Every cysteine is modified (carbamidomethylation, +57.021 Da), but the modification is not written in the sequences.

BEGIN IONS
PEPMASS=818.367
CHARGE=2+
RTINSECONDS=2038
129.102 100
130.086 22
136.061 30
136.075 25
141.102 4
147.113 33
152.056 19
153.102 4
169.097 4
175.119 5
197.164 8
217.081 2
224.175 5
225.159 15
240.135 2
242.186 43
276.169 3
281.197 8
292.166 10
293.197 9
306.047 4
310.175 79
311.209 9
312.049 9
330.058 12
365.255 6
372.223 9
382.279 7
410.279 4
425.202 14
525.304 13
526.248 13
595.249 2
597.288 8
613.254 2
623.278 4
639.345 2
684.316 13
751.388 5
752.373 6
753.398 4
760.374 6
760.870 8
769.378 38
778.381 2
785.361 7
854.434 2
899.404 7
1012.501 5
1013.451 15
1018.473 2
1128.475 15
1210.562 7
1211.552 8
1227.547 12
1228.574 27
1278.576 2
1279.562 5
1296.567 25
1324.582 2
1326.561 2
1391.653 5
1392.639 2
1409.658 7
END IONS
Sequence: KLS[Phospho]VDNNTSATDYK
Certainty: 99%
Mods: phosphorylation on S3
Chemical formula: C65H107N18O29P
Calculated mass: 1634.7189 Da
Matched intensity: 74%
Bonds covered: 12 of 13
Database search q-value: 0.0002
Identified fragments: 129.102: y1-H2O+, 310.175: y2+, 242.186: b2+, 769.378: precursor-H3PO4++, 147.113: y1+, 1228.574: b12-H3PO4+, 1296.567: y12-H3PO4+, 136.075: imm(Y), 130.086: y1-NH3+, 1013.451: y9+, 1128.475: y10+, 225.159: b2-NH3+, 425.202: y3+, 525.304: b5-H3PO4+, 526.248: y4+, 684.316: y6+, 1227.547: y11+, 292.166: y2-H2O+, 311.209: b3-H3PO4+, 597.288: y5+, 1409.658: y13-H3PO4+, 785.361: y7+, 899.404: y8+, 1012.501: b10-H3PO4+, 224.175: b2-H2O+, 1391.653: b13-H3PO4+, 410.279: b4-H3PO4+, 623.278: b5+, 753.398: b7-H3PO4+, 639.345: b6-H3PO4+, 217.081: int TD, 1326.561: b12+, 854.434: b8-H3PO4+

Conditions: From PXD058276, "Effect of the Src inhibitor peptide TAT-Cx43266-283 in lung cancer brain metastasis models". The sample was obtained from Mus musculus. Recorded for this sample: extract: phosphopeptides (titanium dioxide enrichment). The enzyme used for digestion was trypsin. MS/MS acquired on Q Exactive.